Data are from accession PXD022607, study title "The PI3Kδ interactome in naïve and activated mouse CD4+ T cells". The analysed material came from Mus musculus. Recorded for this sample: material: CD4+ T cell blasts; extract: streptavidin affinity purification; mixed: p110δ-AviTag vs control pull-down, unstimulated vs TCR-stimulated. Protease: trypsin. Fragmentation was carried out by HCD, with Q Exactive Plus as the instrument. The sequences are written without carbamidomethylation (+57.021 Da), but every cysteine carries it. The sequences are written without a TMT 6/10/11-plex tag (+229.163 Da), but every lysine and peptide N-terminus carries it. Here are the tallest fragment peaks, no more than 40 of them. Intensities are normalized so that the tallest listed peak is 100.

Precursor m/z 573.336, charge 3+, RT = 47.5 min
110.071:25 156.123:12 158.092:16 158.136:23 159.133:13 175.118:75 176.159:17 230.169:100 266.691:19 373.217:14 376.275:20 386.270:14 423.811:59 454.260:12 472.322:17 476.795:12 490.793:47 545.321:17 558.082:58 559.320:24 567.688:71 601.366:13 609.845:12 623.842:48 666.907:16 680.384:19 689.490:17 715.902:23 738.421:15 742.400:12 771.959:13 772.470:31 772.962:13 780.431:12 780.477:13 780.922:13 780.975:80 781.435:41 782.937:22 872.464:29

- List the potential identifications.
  {"TKYEHELALR": "99%"}

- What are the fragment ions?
  110.071 -> imm(H); 158.092 -> y1-17; 175.118 -> y1; 230.169 -> whole tag; 472.322 -> y4; 490.793 -> b4^2; 559.320 -> b5^2; 601.366 -> y5; 623.842 -> b6^2; 680.384 -> b7^2; 715.902 -> b8^2; 738.421 -> y6